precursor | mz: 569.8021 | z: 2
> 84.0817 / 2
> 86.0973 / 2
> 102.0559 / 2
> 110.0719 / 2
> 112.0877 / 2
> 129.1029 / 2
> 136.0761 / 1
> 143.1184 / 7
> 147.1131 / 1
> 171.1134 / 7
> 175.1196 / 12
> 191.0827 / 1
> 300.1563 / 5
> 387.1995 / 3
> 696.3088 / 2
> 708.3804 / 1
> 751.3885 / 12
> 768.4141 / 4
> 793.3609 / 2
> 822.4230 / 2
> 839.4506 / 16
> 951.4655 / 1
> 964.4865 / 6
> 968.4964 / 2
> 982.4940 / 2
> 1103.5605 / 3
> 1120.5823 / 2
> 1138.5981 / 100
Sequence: GLEAPQRPDR
Estimated probability: 0.99
Mods: none
Chemical formula: C47H79N17O16
Theoretical neutral mass: 1137.5891 Da
Precursor error: +0.5 ppm
Share of listed intensity explained: 90%
Bond coverage: 5 of 9
Species: Streptomyces rimosus
Fragment matches: y1 = 175.1196; y3 = 387.1995; y6 = 768.4141; y7 = 839.4506; y8 = 968.4964; b2 = 171.1134; b3 = 300.1563; b9 = 964.4865; y6-NH3 = 751.3885; y7-NH3 = 822.4230; y8-NH3 = 951.4655; a2 = 143.1184; precursor = 1138.5981; imm L/I = 86.0973; imm E = 102.0559; imm R-NH3 = 112.0877

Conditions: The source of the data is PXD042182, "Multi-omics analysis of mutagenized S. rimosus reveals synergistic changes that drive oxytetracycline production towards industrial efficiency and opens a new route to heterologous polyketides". The sample comes from Streptomyces rimosus subsp. rimosus. Multi-omics comparison of wild-type Streptomyces rimosus with a classical-mutagenesis oxytetracycline hyperproducer, and a derivative in which the oxytetracycline cluster was deleted, grown in mannitol minimal medium. Label-free proteomes were taken during the oxytetracycline production phase (24 h) in biological triplicates. The runs here are MaxQuant peak-list partitions that each contain spectra from all samples. Conditions of this sample: material: cells. The sample was digested using trypsin. Source instrument: Q Exactive HF. The peak lists were processed by MaxQuant, which moves fragments of known charge to their 1+ m/z.